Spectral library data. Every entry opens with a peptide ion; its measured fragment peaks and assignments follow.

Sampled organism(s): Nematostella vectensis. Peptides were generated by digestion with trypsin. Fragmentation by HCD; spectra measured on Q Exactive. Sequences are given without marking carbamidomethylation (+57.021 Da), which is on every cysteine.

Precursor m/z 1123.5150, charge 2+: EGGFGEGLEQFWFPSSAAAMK
159.092 -> 0.058 <W immonium>
181.097 -> 0.095
187.071 -> 0.068 <b2>
199.108 -> 0.057
229.155 -> 0.195
244.093 -> 0.166 <b3>
278.152 -> 0.065 <y2>
287.135 -> 0.059
294.148 -> 0.074
300.154 -> 0.068 <int(EGL)>
345.154 -> 0.128
349.191 -> 0.122 <y3>
373.150 -> 0.085 <b4-H2O>
391.162 -> 0.066 <b4>
420.230 -> 0.107 <y4>
430.171 -> 0.117 <b5-H2O>
485.236 -> 0.095 <int(PSSAAA)>
493.266 -> 0.109
559.214 -> 0.105 <b6-H2O>
578.302 -> 0.073 <y6>
616.230 -> 0.161 <b7-H2O>
628.342 -> 0.066
665.328 -> 0.059 <y7>
729.321 -> 0.132 <b8-H2O>
747.332 -> 0.061 <b8>
762.380 -> 1.000 <y8>
858.358 -> 0.063 <b9-H2O>
895.504 -> 0.070
909.448 -> 0.448 <y9>
1081.537 -> 0.074
1095.529 -> 0.307 <y10>
1133.481 -> 0.071 <b11-H2O>
1134.500 -> 0.058
1225.543 -> 0.073
1226.549 -> 0.083
1242.601 -> 0.231 <y11>
1353.638 -> 0.075 <y12-NH3>
1370.660 -> 0.104 <y12>
1499.702 -> 0.144 <y13>
1669.815 -> 0.101 <y15>
Certainty: 0.99

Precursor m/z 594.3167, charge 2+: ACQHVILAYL
84.045 -> 0.024 <Q-NH3 immonium>
86.097 -> 0.393 <L/I immonium>
91.055 -> 0.040
101.071 -> 0.028 <Q immonium>
110.072 -> 0.021 <H immonium>
119.050 -> 0.040
120.081 -> 0.024
132.102 -> 0.158 <y1>
136.076 -> 1.000 <Y immonium>
171.149 -> 0.040
173.129 -> 0.023
175.119 -> 0.027
192.102 -> 0.035
199.144 -> 0.029
201.124 -> 0.024
207.113 -> 0.096 <int(AY-CO)>
235.107 -> 0.052 <int(AY)>
237.120 -> 0.028
246.128 -> 0.047
295.165 -> 0.239 <y2>
355.167 -> 0.022
360.133 -> 0.021 <b3>
397.722 -> 0.024
411.719 -> 0.033 <b7(2+)>
469.200 -> 0.025 <a4>
497.191 -> 0.055 <b4>
531.325 -> 0.076
568.268 -> 0.051 <a5>
596.261 -> 0.160 <b5>
630.395 -> 0.030
692.368 -> 0.022
709.345 -> 0.133 <b6>
731.444 -> 0.031
780.381 -> 0.048
794.414 -> 0.024
802.464 -> 0.038
822.428 -> 0.122 <b7>
865.477 -> 0.022
893.465 -> 0.165 <b8>
991.558 -> 0.023
Certainty: 0.99

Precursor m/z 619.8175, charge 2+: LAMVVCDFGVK
86.097 -> 1.000 <L/I immonium>
87.056 -> 0.042
101.071 -> 0.054
102.055 -> 0.058
104.053 -> 0.406 <M immonium>
110.072 -> 0.093
120.081 -> 0.295 <F immonium>
129.102 -> 0.330 <y1-H2O>
130.087 -> 0.052 <y1-NH3>
132.102 -> 0.061
136.076 -> 0.289
143.118 -> 0.046
147.113 -> 0.118 <y1>
157.134 -> 0.293 <a2>
159.092 -> 0.050
166.086 -> 0.043
173.092 -> 0.045
173.128 -> 0.136
175.119 -> 0.071
185.129 -> 0.458 <b2>
201.123 -> 0.104
203.085 -> 0.044 <int(AM)>
203.121 -> 0.223 <int(MV-CO)>
215.139 -> 0.060
231.116 -> 0.104 <int(MV)>
271.147 -> 0.130
278.113 -> 0.044
303.202 -> 0.060 <y3>
316.169 -> 0.142 <b3>
387.244 -> 0.040
441.757 -> 0.055
450.271 -> 0.126 <y4>
565.292 -> 0.050 <y5>
579.222 -> 0.040
725.328 -> 0.168 <y6>
824.397 -> 0.365 <y7>
882.512 -> 0.059
923.464 -> 0.161 <y8>
1054.502 -> 0.099 <y9>
1125.544 -> 0.047 <y10>
Certainty: 0.99

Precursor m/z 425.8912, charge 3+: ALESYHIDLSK
104.053 -> 0.051
110.072 -> 0.297 <H immonium>
120.081 -> 0.171
129.102 -> 0.299 <y1-H2O>
130.086 -> 0.228 <y1-NH3>
136.076 -> 0.212 <Y immonium>
147.113 -> 0.268 <y1>
157.134 -> 1.000 <a2>
185.128 -> 0.237 <b2>
199.071 -> 0.051
215.138 -> 0.085 <int(LE-CO)>
216.134 -> 0.066 <y2-H2O>
234.145 -> 0.249 <y2>
243.134 -> 0.059 <int(LE)>
320.125 -> 0.064
347.228 -> 0.121 <y3>
356.703 -> 0.166 <y6(2+)>
366.178 -> 0.048 <int(HID)>
368.200 -> 0.193
368.701 -> 0.471
404.250 -> 0.052
438.235 -> 0.062 <y7(2+)>
462.258 -> 0.130 <y4>
471.198 -> 0.062
481.748 -> 0.091 <y8(2+)>
499.193 -> 0.119
537.266 -> 0.226 <y9-H2O(2+)>
546.271 -> 0.102 <y9(2+)>
551.317 -> 0.081
575.337 -> 0.137 <y5>
637.335 -> 0.049
638.338 -> 0.073
639.343 -> 0.097
666.346 -> 0.135
712.401 -> 0.106 <y6>
727.310 -> 0.114
736.394 -> 0.101
737.382 -> 0.235
738.377 -> 0.067
745.311 -> 0.048
Certainty: 0.99